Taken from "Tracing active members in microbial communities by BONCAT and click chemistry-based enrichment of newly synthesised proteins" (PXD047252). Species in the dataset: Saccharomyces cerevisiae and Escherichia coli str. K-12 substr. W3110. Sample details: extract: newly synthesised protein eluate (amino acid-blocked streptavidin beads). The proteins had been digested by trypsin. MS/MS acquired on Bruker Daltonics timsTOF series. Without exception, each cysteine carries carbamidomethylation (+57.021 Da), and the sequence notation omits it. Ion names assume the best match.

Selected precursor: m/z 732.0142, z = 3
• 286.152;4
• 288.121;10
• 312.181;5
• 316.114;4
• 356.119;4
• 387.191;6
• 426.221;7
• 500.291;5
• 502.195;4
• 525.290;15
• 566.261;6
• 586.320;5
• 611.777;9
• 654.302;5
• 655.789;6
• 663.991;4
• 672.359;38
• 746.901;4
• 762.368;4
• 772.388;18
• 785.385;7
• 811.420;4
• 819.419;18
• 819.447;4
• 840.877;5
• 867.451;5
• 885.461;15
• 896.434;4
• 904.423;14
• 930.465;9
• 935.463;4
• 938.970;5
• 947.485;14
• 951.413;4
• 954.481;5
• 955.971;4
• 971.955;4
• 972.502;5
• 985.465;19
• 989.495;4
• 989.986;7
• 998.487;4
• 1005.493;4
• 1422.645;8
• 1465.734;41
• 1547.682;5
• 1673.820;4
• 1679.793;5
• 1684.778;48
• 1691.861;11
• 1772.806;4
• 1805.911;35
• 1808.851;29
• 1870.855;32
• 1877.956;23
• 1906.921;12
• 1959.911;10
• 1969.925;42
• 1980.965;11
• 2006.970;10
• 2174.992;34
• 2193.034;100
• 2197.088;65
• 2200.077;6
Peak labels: 312.181 y2 +HR | 426.221 y3 +N | 525.290 y4 +V | 672.359 y5 +F | 819.419 y6 +F | 947.485 y7 +Q | 611.777 y9++ +CD | 1422.645 y11 +LS | 904.423 y15++ | 1906.921 y16 +V | 989.495 y17++ +A | 288.121 b3 +SEA | 387.191 b4 +V | 772.388 b8 | 885.461 b9 +L | 972.502 b10 +S | 930.465 y7-NH3 | 1547.682 y13-NH3 | 1959.911 y17-H2O | 867.451 b9-H2O | 954.481 b10-H2O
First choice: SEAVKDAALSCDQFFVNHR - very high, 99%
Molecular formula: C94H144N28O31S
Explained intensity: 27%
Cleavages seen: 12 of 18
Observed mass: 2193.021 Da
Termini: one end was not made by the enzyme